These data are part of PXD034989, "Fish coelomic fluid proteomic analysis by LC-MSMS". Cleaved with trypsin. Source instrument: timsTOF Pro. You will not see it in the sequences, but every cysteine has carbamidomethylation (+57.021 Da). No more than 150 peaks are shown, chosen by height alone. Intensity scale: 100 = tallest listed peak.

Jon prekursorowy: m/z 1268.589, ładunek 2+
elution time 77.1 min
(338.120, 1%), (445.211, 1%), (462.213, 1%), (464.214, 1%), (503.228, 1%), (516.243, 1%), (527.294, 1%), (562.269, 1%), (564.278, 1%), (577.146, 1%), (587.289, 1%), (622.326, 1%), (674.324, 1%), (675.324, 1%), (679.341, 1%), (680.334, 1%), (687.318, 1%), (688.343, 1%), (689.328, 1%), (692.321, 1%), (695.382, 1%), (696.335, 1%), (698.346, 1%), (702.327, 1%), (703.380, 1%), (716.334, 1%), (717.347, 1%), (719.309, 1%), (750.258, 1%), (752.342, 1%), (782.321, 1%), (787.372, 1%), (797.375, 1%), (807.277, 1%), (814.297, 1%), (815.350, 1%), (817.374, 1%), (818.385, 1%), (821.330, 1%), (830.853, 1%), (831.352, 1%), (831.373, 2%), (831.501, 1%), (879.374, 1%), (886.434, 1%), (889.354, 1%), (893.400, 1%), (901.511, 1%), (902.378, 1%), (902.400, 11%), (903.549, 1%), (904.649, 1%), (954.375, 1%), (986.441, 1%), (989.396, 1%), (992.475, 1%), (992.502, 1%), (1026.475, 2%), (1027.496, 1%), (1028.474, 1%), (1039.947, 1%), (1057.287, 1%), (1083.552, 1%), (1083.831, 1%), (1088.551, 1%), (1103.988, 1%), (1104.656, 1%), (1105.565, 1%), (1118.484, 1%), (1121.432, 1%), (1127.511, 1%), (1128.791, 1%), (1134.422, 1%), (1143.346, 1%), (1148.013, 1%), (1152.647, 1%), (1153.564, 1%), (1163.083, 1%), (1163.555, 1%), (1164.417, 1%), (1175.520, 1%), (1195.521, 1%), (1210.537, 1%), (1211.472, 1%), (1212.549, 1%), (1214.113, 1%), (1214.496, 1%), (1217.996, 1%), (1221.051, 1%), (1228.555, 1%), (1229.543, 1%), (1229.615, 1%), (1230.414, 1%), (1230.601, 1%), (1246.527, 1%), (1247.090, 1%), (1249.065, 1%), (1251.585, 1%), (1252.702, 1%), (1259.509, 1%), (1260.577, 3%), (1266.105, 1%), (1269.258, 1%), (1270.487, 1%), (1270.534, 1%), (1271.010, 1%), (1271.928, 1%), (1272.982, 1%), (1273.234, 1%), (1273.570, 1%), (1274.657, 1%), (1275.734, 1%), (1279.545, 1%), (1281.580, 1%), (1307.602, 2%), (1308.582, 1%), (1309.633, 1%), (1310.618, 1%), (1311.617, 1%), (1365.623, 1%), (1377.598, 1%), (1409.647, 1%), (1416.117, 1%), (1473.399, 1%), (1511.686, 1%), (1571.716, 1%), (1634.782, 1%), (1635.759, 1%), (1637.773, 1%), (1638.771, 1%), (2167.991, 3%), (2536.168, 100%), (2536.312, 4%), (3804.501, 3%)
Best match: DPGVFWEAPQTPGQPNQCPWPK, good, 90%
Modified residues: only the fixed ones
Bond coverage: 10 of 21
Residues the ladder does not order: D1-V4, P9-Q10, P12-Q14, P15-Q17, P19-K22
Matched peaks: 2536.168 p, 902.400 b8, 2167.991 y18, 1026.475 y8, 831.373 b7, 1307.602 b12-H2O, 1127.511 b10, 527.294 y4, 1228.555 b11, 1634.782 y14, 702.327 b6, 674.324 a6, 516.243 b5, 687.318 y5, 1308.582 b12-NH3, 675.324 a6 13C, 1409.647 y12, 696.335 y12-H2O(2+), 1210.537 b11-H2O